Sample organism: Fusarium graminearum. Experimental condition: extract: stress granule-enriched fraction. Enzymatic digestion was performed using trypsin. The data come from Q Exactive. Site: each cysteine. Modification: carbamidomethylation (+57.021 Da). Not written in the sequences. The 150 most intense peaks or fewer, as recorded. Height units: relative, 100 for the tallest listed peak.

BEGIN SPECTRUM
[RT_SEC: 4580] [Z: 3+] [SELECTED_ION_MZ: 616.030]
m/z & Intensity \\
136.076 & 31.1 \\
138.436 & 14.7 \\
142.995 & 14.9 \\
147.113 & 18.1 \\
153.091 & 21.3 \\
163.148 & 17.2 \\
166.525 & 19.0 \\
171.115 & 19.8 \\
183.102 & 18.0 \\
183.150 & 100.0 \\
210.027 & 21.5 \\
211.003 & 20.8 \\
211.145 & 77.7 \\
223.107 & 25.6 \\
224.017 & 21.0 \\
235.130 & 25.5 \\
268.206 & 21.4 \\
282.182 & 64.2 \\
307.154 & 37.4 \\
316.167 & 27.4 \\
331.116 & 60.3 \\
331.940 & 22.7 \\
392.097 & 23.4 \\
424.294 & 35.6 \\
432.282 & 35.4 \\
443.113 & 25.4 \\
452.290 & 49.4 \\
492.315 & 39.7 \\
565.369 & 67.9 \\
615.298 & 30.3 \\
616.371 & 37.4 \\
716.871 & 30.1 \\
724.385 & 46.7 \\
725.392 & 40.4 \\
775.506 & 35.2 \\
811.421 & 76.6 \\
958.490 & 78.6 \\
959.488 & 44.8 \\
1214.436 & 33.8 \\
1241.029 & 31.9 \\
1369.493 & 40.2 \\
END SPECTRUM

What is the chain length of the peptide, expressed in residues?
The peptide has 17 residues.

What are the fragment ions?
958.490: y8
811.421: y7
565.369: b6
282.182: internal-PIA
724.385: y6
959.488: y8 isotope
725.392: y6 isotope
492.315: internal-PIAPI
432.282: y4
775.506: b8
136.076: Imm-Y
171.115: b2
147.113: y1

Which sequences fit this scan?
LGLPIAPIIFSYETIAK (near certain)